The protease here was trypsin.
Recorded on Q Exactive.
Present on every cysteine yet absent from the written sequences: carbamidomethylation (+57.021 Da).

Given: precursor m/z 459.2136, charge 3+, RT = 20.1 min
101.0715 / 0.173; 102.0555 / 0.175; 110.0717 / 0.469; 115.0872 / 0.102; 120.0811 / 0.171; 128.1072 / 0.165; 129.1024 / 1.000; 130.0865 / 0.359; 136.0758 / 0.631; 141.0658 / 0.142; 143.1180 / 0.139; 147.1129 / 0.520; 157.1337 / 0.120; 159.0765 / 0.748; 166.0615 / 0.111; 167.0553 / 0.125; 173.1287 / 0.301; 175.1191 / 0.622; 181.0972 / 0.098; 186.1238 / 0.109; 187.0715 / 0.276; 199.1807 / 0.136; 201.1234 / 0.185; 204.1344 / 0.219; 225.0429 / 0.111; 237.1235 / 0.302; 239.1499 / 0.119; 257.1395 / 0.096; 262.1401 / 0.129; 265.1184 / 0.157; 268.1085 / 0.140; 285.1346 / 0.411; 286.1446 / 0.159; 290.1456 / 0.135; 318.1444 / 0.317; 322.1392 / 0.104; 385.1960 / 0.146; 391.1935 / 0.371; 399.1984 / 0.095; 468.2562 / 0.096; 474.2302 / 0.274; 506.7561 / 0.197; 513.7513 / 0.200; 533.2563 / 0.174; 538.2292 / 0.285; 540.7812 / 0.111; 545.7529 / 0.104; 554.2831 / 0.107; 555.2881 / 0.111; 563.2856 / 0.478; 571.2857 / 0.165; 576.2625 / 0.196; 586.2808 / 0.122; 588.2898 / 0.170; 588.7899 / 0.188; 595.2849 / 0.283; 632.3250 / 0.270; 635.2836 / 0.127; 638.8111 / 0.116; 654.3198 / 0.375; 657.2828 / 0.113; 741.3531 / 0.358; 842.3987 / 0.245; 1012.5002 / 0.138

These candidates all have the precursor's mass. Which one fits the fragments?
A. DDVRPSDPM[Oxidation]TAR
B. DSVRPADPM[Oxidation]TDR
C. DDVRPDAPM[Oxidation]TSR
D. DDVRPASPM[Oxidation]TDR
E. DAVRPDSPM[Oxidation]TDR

E, which is DAVRPDSPM[Oxidation]TDR. Matches among the b and y ions: 1 for A, 8 for B, 1 for C, 8 for D and 11 for E.

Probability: 99%
Matched peaks: 175.1191 [y1], 290.1456 [y2], 391.1935 [y3], 538.2292 [y4], 635.2836 [y5], 318.1444 [y5^2], 545.7529 [y9^2], 595.2849 [y10^2], 187.0715 [b2], 654.3198 [b6], 741.3531 [b7], 474.2302 [y4-64], 571.2857 [y5-64], 286.1446 [y5-64^2], 513.7513 [y9-64^2], 563.2856 [y10-64^2], 586.2808 [y10-18^2], 159.0765 [a2], 468.2562 [internal-VRPD]
Likely co-fragmented peptide: VTYGIGKEEHDK, charge 3, m/z 459.23; its peaks: 147.1129 [y1], 201.1234 [b2], 262.1401 [y2], 399.1984 [y3], 657.2828 [y5], 842.3987 [y7], 1012.5002 [y9]